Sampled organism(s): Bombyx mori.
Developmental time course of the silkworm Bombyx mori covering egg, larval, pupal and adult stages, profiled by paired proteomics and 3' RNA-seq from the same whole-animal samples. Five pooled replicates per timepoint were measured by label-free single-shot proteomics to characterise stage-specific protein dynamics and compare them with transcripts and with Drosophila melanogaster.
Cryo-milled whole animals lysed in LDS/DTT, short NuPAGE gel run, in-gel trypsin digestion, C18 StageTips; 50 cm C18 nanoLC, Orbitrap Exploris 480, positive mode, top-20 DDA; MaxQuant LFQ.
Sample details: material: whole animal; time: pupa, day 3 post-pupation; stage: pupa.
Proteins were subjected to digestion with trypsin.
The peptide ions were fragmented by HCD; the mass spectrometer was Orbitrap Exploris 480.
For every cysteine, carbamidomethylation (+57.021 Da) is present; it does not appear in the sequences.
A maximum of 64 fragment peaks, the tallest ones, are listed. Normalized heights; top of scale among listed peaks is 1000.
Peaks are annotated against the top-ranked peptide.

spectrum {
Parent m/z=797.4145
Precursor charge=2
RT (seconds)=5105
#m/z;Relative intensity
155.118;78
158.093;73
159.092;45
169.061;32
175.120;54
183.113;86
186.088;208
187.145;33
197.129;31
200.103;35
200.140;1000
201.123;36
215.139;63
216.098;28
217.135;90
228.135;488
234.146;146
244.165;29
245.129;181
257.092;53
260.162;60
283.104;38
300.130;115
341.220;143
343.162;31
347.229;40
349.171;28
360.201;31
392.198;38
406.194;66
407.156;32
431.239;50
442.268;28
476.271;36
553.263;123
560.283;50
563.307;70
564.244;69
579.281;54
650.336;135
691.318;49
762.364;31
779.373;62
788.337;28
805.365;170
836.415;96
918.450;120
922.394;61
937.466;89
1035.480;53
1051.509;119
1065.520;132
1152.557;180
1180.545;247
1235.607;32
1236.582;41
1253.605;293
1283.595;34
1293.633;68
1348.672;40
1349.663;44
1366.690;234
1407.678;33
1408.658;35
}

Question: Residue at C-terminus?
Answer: That is lysine (K).

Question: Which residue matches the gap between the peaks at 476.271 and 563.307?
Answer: The interval measures 87.036 and matches serine (S), residue mass 87.032.

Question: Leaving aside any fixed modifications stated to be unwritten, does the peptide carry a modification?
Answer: No, there is none to report.

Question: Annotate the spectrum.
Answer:
234.146 y2 +SK
347.229 y3 +L
476.271 y4 +E
563.307 y5 +S
650.336 y6 +S
836.415 y7 +W
937.466 y8 +T
1051.509 y9 +N
1152.557 y10 +T
1253.605 y11 +T
1366.690 y12 +L
228.135 b2 +NI
341.220 b3 +L
442.268 b4 +T
1236.582 y11-NH3
1348.672 y12-H2O
1349.663 y12-NH3
200.140 a2
183.113 int(LS-H2O)
187.145 int(LT-CO)
197.129 int(LT-H2O)
201.123 int(LS)
215.139 int(LT)
216.098 int(TN)
159.092 Imm-W

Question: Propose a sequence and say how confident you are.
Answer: NILTTNTWSSELSK
Est. probability: 99%
Other contenders: none
Another precursor seems to contribute: AGALTFLCGDEATAAK (2+, m/z 798.39): b3 200.103, y8 762.364, y9 922.394, y10 1035.480, y12 1283.595